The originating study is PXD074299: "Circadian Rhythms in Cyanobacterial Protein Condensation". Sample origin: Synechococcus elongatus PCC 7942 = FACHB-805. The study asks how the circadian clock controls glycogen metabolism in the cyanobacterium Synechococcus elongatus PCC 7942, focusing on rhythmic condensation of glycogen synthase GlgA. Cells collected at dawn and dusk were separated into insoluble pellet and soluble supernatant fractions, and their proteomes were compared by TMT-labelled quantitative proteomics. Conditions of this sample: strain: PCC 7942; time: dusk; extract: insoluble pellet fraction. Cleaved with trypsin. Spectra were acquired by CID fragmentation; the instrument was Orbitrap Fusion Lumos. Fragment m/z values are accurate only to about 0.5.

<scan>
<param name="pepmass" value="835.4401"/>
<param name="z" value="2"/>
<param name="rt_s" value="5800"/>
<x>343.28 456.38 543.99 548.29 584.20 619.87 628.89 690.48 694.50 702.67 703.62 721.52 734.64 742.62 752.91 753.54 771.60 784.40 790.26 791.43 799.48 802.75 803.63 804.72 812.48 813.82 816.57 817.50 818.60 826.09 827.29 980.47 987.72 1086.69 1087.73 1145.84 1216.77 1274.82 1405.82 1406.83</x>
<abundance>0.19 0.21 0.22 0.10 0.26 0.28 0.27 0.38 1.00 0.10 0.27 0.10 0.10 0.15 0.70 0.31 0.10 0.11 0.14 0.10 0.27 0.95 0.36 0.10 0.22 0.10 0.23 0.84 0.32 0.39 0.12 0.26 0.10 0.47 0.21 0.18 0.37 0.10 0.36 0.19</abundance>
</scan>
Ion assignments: 584.20 = y5+, 812.48 = y7+ +EV, 980.47 = y9+ +PA, 690.48 = b4+, 987.72 = b7+ +PAE, 1086.69 = b8+ +V, 1274.82 = b10+ +ST, 1405.82 = b11+ +M, 826.09 = precursor-H2O++, 1087.73 = b8+ iso1, 1406.83 = b11+ iso1
Best match: (+229.16)-FLSLPAEVSTMVM(+15.99)
Assignment confidence: firm, 99%
Modified residues: a TMT 6/10/11-plex tag on the N-terminus and oxidation on M13; Elemental formula: C72[13C]4H125N14[15N]O22S2; Monoisotopic mass: 1668.8670 Da; Error: -0.8 ppm; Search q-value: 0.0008